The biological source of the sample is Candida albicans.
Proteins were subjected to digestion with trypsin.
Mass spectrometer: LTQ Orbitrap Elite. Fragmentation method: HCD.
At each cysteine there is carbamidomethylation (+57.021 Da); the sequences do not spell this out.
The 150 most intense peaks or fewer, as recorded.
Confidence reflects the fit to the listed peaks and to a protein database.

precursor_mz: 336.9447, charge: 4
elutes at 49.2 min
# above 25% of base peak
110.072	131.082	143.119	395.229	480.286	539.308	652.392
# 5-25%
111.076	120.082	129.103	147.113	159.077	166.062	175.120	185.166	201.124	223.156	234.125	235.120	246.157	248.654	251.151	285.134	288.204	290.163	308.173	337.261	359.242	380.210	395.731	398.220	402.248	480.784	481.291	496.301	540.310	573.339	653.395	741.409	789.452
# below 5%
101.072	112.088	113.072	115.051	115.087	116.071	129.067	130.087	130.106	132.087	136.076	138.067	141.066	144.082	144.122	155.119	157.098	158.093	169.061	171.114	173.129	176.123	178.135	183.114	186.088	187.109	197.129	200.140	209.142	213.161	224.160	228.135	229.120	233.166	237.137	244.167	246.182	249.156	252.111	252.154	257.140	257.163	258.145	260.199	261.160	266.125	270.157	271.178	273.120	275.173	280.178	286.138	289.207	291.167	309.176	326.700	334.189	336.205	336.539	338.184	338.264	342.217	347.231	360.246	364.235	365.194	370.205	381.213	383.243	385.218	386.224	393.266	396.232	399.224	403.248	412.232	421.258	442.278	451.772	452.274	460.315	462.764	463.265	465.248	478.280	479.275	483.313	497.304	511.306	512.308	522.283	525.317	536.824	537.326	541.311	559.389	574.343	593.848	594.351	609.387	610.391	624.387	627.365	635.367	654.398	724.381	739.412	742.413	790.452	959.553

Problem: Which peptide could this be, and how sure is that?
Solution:
- SAGGIGLHIHNIR (prob. 99%)

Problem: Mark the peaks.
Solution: int(AG-CO) 101.072 | imm H 110.072 | imm H isotope 111.076 | imm R-NH3 112.088 | int(GG) 115.051 | int(AG) 129.067 | a2 131.082 | a2 isotope 132.087 | b2-H2O 141.066 | int(GI-CO) 143.119 | int(GI-CO) isotope 144.122 | y1-NH3 158.093 | b2 159.077 | int(GI) 171.114 | y1 175.120 | y1 isotope 176.123 | int(AGG) 186.088 | int(NI-CO) 200.140 | int(LH-CO) 223.156 | int(LH-CO) isotope 224.160 | int(NI) 228.135 | int(LH) 251.151 | int(HN) 252.111 | int(LH) isotope 252.154 | y4++ 270.157 | y2-NH3 271.178 | b4 273.120 | y2 288.204 | y2 isotope 289.207 | int(GLH) 308.173 | int(GLH) isotope 309.176 | y5++ 326.700 | int(LHI) 364.235 | int(IHN) 365.194 | y3-NH3 385.218 | y3-NH3 isotope 386.224 | y6++ 395.229 | y6++ isotope 395.731 | y6++ 2nd isotope 396.232 | y3 402.248 | y3 isotope 403.248 | int(IGLH) 421.258 | y7++ 451.772 | y7++ isotope 452.274 | int(IHNI) 478.280 | y8++ 480.286 | y8++ isotope 480.784 | y4-NH3 522.283 | y9++ 536.824 | y9++ isotope 537.326 | y4 539.308 | y4 isotope 540.310 | y4 2nd isotope 541.311 | y11++ 593.848 | y11++ isotope 594.351 | y5-NH3 635.367 | y5 652.392 | y5 isotope 653.395 | y5 2nd isotope 654.398 | y6 789.452 | y6 isotope 790.452 | y8 959.553

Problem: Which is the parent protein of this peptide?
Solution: Ribonucleoside-diphosphate reductase (RNR1, Q5A0N3), residues 244 to 256.

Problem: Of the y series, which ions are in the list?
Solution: y1, y2, y3, y4, y5, y6, y7, y8, y9 and y11.